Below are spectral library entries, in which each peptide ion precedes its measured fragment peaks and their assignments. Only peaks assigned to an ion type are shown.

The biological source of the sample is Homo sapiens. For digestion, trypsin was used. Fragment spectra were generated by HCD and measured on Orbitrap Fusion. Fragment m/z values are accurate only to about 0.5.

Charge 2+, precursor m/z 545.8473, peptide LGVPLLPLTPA
171.2	6	b2
187.2	100	y2
242.2	4	a3
288.3	15	y3
339.3	4	a4
452.4	5	a5
480.3	18	b5
481.4	4	b5 M+1
498.3	9	y5
565.5	5	a6
593.5	12	b6
594.4	5	b6 M+1
Match confidence: confident, 99%

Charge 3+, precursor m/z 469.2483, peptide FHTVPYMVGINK
110.2	11	imm H
120.1	64	imm F
136.1	45	imm Y
143.1	17	b2++
147.2	12	y1
243.2	10	y2-H2O or b4++
244.1	21	y2-NH3
261.2	62	y2
285.1	43	b2
291.8	10	b5++
368.3	33	b3-H2O
369.3	10	b3-H2O M+1
374.3	16	y3
386.2	32	b3
387.3	9	b3 M+1
431.3	100	y4
432.3	20	y4 M+1
457.3	9	a4
485.3	50	b4
486.4	17	b4 M+1
530.4	79	y5
531.4	19	y5 M+1
582.4	16	b5
661.4	39	y6
662.3	15	y6 M+1
727.4	20	b6-H2O
745.4	30	b6
746.4	13	b6 M+1
Match confidence: confident, 99%